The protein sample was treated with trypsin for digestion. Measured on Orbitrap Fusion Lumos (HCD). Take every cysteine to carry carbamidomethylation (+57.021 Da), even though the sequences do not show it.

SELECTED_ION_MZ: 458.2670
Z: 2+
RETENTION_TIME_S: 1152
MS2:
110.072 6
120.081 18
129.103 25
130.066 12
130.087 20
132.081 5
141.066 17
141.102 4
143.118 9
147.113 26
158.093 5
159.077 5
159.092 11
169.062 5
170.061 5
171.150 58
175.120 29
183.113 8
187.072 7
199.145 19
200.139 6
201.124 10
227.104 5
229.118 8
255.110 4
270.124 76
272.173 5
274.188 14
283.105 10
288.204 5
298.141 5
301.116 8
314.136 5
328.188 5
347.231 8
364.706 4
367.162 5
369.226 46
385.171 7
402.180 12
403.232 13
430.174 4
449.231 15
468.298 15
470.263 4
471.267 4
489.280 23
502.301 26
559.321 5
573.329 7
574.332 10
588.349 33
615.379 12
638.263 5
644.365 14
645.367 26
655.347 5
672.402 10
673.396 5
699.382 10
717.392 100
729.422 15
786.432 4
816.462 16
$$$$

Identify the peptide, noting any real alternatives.
#1 VVEVSNLR: firm, 99%

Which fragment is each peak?
y1-NH3 at 158.09, a2 at 171.15, y1 at 175.12, b2 at 199.15, y2 at 288.20, b3 at 328.19, y4-H2O at 471.27, y4 at 489.28, y5 at 588.35, y6-H2O at 699.38, y6 at 717.39, y7 at 816.46

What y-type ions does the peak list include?
y1, y2, y4, y5, y6 and y7.

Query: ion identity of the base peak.
That peak, m/z 717.392, is y6: the last 6 residues (EVSNLR), charge 1+.

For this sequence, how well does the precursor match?
The calculated m/z comes out at 458.2665, for an error of +1.0 ppm.

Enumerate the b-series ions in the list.
b2 and b3.